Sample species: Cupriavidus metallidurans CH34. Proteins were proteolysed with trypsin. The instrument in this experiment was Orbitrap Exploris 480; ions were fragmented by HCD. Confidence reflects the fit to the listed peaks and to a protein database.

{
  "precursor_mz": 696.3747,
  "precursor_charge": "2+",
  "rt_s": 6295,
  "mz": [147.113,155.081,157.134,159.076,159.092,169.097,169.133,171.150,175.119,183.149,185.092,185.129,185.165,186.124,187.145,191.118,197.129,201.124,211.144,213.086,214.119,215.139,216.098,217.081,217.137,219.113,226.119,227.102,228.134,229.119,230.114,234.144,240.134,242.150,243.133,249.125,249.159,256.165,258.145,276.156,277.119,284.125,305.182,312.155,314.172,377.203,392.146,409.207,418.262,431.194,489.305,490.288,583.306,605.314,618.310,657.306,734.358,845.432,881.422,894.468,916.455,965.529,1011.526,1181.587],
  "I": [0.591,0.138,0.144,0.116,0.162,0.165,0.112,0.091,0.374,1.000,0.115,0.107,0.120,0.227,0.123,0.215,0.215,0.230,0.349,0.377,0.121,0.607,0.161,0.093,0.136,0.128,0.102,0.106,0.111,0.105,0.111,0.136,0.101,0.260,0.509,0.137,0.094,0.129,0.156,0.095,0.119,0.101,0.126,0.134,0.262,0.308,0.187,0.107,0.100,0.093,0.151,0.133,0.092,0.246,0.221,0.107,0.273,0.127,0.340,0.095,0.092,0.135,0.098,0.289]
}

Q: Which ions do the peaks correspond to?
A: y1 = 147.11; a2 = 183.15; b2 = 211.14; y2 = 234.14; internal-ALA = 256.17; y3 = 305.18; b4-18 = 409.21; y4 = 418.26; y5 = 489.31; y9 = 965.53

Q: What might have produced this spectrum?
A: PLSESEFLALASK
Estimated probability: 0.99

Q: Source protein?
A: Iron-sulfur cluster assembly protein CyaY (cyaY, Q1LI79), residues 3 to 15.

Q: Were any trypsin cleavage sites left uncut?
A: No missed sites.

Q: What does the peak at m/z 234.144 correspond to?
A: m/z 234.144 corresponds to y2, i.e. the last 2 residues (SK), charge 1+.